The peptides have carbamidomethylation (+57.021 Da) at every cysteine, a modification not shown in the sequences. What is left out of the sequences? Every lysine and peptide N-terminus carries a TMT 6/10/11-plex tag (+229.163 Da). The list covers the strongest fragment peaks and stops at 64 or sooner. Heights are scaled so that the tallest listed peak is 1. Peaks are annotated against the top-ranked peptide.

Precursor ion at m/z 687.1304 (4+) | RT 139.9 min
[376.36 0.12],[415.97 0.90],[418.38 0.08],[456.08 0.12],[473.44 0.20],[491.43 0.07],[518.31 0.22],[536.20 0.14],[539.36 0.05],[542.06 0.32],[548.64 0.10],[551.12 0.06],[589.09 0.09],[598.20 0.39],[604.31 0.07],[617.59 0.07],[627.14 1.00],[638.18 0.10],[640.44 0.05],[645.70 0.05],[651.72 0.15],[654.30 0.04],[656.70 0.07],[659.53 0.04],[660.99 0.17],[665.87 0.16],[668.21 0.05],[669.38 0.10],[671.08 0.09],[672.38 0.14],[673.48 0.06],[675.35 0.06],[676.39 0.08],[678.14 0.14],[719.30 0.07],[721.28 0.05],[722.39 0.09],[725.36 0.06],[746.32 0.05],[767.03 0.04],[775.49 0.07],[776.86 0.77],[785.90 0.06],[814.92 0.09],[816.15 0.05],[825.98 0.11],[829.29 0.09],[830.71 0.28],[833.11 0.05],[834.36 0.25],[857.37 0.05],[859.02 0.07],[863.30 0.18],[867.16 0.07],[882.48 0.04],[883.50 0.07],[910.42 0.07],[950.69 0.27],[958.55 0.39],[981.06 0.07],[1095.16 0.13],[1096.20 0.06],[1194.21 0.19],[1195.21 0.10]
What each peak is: y1 = 376.36, y3 = 830.71, y3^2+ = 415.97, y4^2+ = 473.44, y5^2+ = 542.06, y7^2+ = 627.14, y9^2+ = 776.86, y9^3+ = 518.31, y10^2+ = 825.98, y12^3+ = 638.18, y17^2+ = 1194.21, b4 = 604.31, b5 = 719.30, b6 = 834.36, b9^2+ = 598.20, b15^2+ = 958.55, y11^3+ or b9-18^2+ = 589.09
Likeliest peptide: ESGTDDFNVWIGLHDPKK - high, 90%
Modified residues: only the fixed ones
Formula: C116[13C]12H196N27[15N]3O36
Monoisotopic mass: 2744.4742 Da
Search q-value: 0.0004
Precursor neutral mass: 2744.492 Da

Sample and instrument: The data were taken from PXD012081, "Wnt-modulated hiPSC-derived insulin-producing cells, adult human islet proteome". Species sampled: Homo sapiens. The sample: run type: fraction series; material: hiPSC-derived pancreatic endocrine cells and adult pancreatic islets (mixed in TMT pool); extract: basic pH reversed-phase peptide fraction. The digest was prepared with trypsin. Precursors were fragmented using CID; instrument: Orbitrap Fusion. Fragment tolerance: 0.5 m/z.